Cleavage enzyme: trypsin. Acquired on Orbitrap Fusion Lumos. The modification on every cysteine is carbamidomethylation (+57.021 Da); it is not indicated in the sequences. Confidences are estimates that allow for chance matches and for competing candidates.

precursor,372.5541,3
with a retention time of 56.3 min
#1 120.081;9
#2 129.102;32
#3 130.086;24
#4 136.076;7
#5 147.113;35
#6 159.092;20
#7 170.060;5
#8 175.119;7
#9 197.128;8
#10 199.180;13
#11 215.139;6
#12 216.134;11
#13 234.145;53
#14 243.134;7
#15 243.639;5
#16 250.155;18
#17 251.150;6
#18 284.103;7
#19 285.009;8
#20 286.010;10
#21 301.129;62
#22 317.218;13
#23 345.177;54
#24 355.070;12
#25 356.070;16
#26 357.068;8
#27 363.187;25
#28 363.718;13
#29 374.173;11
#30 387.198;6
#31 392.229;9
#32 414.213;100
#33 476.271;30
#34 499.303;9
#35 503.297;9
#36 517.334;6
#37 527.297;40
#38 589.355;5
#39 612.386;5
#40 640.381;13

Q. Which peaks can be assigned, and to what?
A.
y1: 147.113
y2: 234.145
y3: 363.187
y4: 476.271
y5: 589.355
b2: 301.129
b3: 414.213
b4: 527.297
b5: 640.381
y1-H2O: 129.102
y1-NH3: 130.086
y2-H2O: 216.134
y3-H2O: 345.177
a4: 499.303
a5: 612.386
int. IE-CO: 215.139
int. IE: 243.134
int. HL: 251.150
imm Y: 136.076

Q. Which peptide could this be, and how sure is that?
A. YHLILIESK [99%]